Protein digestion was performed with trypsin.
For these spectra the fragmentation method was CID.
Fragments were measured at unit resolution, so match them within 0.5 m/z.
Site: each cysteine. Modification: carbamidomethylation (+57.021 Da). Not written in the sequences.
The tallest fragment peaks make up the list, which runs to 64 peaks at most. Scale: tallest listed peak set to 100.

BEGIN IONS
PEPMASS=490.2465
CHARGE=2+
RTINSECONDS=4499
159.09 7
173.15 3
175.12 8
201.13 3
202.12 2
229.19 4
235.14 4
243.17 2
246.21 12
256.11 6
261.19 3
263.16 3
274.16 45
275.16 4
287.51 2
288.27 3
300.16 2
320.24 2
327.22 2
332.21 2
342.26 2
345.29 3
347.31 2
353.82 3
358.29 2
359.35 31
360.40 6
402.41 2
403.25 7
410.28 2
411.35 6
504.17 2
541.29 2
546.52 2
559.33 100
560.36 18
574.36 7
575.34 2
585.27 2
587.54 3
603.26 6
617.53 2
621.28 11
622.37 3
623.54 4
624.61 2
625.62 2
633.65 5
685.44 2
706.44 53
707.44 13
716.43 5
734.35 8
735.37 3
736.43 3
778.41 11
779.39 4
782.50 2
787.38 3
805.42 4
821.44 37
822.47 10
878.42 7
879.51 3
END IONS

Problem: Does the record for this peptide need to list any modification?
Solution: No reportable modification.

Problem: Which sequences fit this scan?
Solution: TGDFAELAR
Reliability: confident, 99%

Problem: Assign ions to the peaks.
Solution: y1 (175.12) | y2 (246.21) | y3 (359.35) | y5 (559.33) | y6 (706.44) | y7 (821.44) | y8 (878.42) | b2 (159.09) | b3 (274.16) | b6 (621.28) | b7 (734.35) | b8 (805.42) | y2-NH3 (229.19) | y3-NH3 (342.26) | y5-H2O (541.29) | b3-H2O (256.11) | b4-H2O (403.25) | b6-H2O (603.26) | b7-H2O (716.43) | b8-H2O (787.38) | y3 isotope (360.40) | y5 isotope (560.36) | b6 isotope (622.37) | y6 isotope (707.44) | b7 isotope (735.37) | y7 isotope (822.47) | y8 isotope (879.51)

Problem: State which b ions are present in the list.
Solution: b2, b3, b6, b7 and b8.

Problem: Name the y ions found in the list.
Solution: y1, y2, y3, y5, y6, y7 and y8.

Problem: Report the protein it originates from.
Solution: peptidylprolyl isomerase (B9G79_00070, A0A1Z3N3M0, Bdellovibrio bacteriovorus), residues 202 to 210.